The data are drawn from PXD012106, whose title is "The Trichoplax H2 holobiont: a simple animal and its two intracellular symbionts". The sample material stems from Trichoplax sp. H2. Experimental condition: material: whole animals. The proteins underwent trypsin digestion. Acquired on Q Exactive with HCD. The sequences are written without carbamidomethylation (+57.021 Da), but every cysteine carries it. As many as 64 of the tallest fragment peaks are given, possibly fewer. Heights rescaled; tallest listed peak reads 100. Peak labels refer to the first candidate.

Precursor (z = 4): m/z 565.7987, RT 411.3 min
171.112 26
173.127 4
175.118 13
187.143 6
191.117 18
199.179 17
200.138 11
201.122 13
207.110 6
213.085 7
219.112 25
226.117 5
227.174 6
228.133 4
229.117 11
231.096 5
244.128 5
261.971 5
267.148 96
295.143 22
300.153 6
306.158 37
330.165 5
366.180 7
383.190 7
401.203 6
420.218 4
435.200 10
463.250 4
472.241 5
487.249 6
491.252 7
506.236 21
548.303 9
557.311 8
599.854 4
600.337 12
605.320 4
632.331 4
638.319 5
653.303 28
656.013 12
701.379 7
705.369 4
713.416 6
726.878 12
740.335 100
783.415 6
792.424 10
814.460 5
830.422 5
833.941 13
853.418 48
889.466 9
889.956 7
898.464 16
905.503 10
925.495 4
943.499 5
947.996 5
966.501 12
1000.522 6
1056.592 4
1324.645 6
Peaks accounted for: AV internal = 171.112, IS-CO internal = 173.127, y1+ = 175.118, FA-CO internal = 191.117, LI-CO internal = 199.179, IS internal = 201.122, ET-H2O internal = 213.085, FA internal = 219.112, LI internal = 227.174, VE internal = 229.117, ET internal = 231.096, KD internal = 244.128, a2+ = 267.148, b2+ = 295.143, AVE internal = 300.153, y2+ = 306.158, VET internal = 330.165, b3+ = 366.180, AVET internal = 401.203, y3+ = 435.200, IKDD internal = 472.241, KDDK internal = 487.249, y4+ = 506.236, y10++ = 605.320, y16+++ = 632.331, y5+ = 653.303, y17+++ = 656.013, y12++ = 726.878, y6+ = 740.335, y13++ = 783.415, y14++ = 833.941, y7+ = 853.418, y15-NH3++ = 889.956, y15++ = 898.464, y16++ = 947.996, y8+ = 966.501, y11+ = 1324.645
Plausible peptides:
  FFAVETIKDDKLISFAEMR 0.99
Modified residues: none
Molecular formula: C104H162N24O30S
Error: +2.1 ppm
Matched intensity: 79%
Bond coverage: 16 of 18
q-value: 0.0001
Protein: Choline/carnitine acyltransferase domain-containing protein (TRIADDRAFT_31807, B3S9R5)
Protein positions: 190-208
Residues the ladder does not order: D10-K11